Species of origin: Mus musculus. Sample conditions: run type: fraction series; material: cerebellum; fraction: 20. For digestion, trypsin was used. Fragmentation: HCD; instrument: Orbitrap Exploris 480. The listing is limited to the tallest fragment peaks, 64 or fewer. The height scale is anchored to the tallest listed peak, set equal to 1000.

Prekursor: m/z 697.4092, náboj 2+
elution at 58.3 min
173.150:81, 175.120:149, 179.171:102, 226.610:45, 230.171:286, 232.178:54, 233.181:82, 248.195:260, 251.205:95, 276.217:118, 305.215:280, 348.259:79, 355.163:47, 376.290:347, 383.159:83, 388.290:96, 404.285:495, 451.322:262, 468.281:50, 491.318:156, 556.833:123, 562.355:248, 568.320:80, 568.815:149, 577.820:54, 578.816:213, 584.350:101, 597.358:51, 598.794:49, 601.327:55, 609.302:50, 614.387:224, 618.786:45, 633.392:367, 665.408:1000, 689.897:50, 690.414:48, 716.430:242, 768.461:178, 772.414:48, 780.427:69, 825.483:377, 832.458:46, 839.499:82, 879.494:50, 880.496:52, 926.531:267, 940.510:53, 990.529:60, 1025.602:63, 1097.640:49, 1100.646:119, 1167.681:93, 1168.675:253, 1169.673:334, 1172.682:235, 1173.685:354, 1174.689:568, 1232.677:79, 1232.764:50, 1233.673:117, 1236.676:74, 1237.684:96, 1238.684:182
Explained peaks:
whole tag 305.215
a1 376.290
b1 404.285
y1 451.322
b2 491.318
b3 562.355
y2-17 597.358
y2 614.387
b4 633.392
prec-64^2 665.408
b5-64 716.430
y4-64 768.461
b5 780.427
y4 832.458
y5-64 839.499
b6-64 879.494
b6-64+i 880.496
y6-64 926.531
y6 990.529
Call: [TMTpro]-VSAAM[Oxidation]YK[TMTpro] (prob. 99%)
Modifications: a TMTpro tag on the N-terminus, oxidation on M5 and a TMTpro tag on K7
Molecular formula: C50[13C]14H106N10[15N]4O17S
Calculated monoisotopic mass: 1392.7932 Da
Precursor error: +7.6 ppm
Share of listed intensity explained: 44%
Backbone bonds with an ion: 6 of 6
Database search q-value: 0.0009
From protein: Cytoplasmic FMR1-interacting protein 1 (Cyfip1, Q7TMB8)
Location: 772-778
Observed mass: 1392.804 Da
Stretches of unproven order: none